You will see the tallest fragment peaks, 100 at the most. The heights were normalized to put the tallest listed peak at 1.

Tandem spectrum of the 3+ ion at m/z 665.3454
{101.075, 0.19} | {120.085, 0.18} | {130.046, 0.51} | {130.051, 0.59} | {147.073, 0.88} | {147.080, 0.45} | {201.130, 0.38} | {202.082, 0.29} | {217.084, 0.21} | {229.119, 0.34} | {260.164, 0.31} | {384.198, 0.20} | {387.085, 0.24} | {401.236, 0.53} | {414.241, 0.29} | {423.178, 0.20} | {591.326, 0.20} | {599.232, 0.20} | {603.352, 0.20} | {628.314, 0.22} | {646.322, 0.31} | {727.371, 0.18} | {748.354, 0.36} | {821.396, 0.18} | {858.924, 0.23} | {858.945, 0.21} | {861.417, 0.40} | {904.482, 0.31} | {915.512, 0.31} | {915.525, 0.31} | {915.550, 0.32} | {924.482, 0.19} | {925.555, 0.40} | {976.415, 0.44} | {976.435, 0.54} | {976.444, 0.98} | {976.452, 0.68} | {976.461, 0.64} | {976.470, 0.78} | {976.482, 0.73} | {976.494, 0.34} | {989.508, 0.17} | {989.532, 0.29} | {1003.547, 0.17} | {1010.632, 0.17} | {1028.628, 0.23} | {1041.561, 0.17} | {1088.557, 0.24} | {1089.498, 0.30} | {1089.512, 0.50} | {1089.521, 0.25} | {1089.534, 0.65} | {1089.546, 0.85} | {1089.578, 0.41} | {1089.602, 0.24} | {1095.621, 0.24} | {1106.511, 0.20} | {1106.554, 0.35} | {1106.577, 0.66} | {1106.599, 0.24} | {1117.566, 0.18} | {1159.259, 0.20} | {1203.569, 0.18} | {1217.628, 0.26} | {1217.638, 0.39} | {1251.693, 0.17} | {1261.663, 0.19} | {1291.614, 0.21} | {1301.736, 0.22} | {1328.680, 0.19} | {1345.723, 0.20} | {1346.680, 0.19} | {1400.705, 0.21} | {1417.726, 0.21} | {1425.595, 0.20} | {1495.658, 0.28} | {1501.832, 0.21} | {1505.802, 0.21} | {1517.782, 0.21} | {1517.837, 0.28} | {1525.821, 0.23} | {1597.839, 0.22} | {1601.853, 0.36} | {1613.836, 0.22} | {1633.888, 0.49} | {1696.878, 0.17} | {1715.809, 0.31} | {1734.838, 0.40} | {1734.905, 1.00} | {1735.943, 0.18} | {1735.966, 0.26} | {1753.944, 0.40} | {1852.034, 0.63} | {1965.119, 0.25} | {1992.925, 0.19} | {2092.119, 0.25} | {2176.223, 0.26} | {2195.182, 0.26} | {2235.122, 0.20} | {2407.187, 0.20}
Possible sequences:
1. DLNQYRADIKEMGLSLQ: 0.99
Calculated monoisotopic mass: 1992.9939 Da; Precursor mass error: +10.3 ppm; Matched intensity: 20%; Bonds covered: 8 of 16; Source protein: Transferrin receptor protein 1 (TFRC, P02786); Measured neutral mass: 1993.014 Da; Residues whose order the peaks leave open: D1-L2, N3-A7, M12-S15
Annotated peaks: y1-NH3 (130.051); y1 (147.073); a2 (201.130); b2 (229.119); y2 (260.164); b15-H2O^2 (858.924); b7 (861.417); b16^2 (924.482); b8 (976.452); b9 (1089.534); b10 (1217.628); b11-H2O (1328.680); b11 (1346.680); y13-H2O (1505.802); y14-H2O (1633.888); b15 (1734.838)

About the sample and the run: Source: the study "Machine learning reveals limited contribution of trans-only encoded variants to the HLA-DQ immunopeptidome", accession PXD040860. The origin of the sample is Homo sapiens. Conditions of this sample: run type: fraction series; strain: IHW09043; material: HLA-homozygous B lymphoblastoid cells; medium: RPMI with 15% fetal bovine serum and sodium pyruvate; extract: HLA-DQ-bound peptides (SPVL3 antibody affinity eluate); fraction: RP-HPLC fraction 24. Sample preparation did not include digestion with a protease. Instrument for these spectra: TripleTOF 5600.